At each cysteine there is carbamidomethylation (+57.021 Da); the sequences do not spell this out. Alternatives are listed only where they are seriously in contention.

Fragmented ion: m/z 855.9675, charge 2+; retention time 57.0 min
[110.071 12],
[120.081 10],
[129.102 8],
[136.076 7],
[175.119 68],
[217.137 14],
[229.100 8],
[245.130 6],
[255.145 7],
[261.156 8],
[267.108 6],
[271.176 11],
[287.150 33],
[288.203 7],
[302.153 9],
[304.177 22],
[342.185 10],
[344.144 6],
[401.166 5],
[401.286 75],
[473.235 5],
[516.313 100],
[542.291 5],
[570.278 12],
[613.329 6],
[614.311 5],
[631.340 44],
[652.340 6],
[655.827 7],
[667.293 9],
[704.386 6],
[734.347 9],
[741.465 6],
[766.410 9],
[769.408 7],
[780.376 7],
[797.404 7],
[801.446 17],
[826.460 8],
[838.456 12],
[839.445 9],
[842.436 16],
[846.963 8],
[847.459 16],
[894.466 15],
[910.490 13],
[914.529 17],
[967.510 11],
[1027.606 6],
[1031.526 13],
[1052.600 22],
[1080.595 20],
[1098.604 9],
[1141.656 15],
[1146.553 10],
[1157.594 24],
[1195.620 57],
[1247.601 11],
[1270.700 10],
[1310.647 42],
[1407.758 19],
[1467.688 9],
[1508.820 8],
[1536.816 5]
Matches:
* FRHENIIGIN[Deamidated]DIIR: 99%
Molecular formula: C76H123N23O22; Theoretical neutral mass: 1709.9213 Da; Matched intensity: 75%; Bond coverage: 12 of 13; Source protein: Mitogen-activated protein kinase 1 (MAPK1, P28482); Location: 78-91; Residues the ladder does not order: F1-R2
Peak assignments:
[110.071 12] "immonium H",
[120.081 10] "immonium F",
[129.102 8] "unassigned",
[136.076 7] "unassigned",
[175.119 68] "y1",
[217.137 14] "unassigned",
[229.100 8] "unassigned",
[245.130 6] "unassigned",
[255.145 7] "unassigned",
[261.156 8] "unassigned",
[267.108 6] "HE internal",
[271.176 11] "y2-NH3",
[287.150 33] "b2-NH3",
[288.203 7] "y2",
[302.153 9] "unassigned",
[304.177 22] "b2",
[342.185 10] "unassigned",
[344.144 6] "IN[Deamidated]D internal",
[401.166 5] "GIN[Deamidated]D internal",
[401.286 75] "y3",
[473.235 5] "unassigned",
[516.313 100] "y4",
[542.291 5] "unassigned",
[570.278 12] "b4",
[613.329 6] "y5-H2O",
[614.311 5] "y5-NH3",
[631.340 44] "y5",
[652.340 6] "unassigned",
[655.827 7] "b11++",
[667.293 9] "b5-NH3",
[704.386 6] "y12++",
[734.347 9] "unassigned",
[741.465 6] "unassigned",
[766.410 9] "unassigned",
[769.408 7] "a6",
[780.376 7] "b6-NH3",
[797.404 7] "b6",
[801.446 17] "y7",
[826.460 8] "unassigned",
[838.456 12] "unassigned",
[839.445 9] "unassigned",
[842.436 16] "unassigned",
[846.963 8] "prec-H2O++",
[847.459 16] "prec-NH3++",
[894.466 15] "unassigned",
[910.490 13] "b7",
[914.529 17] "y8",
[967.510 11] "b8",
[1027.606 6] "y9",
[1031.526 13] "unassigned",
[1052.600 22] "a9",
[1080.595 20] "b9",
[1098.604 9] "unassigned",
[1141.656 15] "y10",
[1146.553 10] "unassigned",
[1157.594 24] "unassigned",
[1195.620 57] "b10",
[1247.601 11] "unassigned",
[1270.700 10] "y11",
[1310.647 42] "b11",
[1407.758 19] "y12",
[1467.688 9] "unassigned",
[1508.820 8] "a13",
[1536.816 5] "b13"

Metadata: The sample originates from Homo sapiens. Conditions of this sample: clinical group: histologically normal; time: adult; material: frontal cortex; extract: basic reversed-phase peptide fractionation; method: basic reversed-phase fractionation, LTQ Orbitrap Elite; fraction: 13. The proteins were cleaved with trypsin. Ion dissociation was performed by HCD.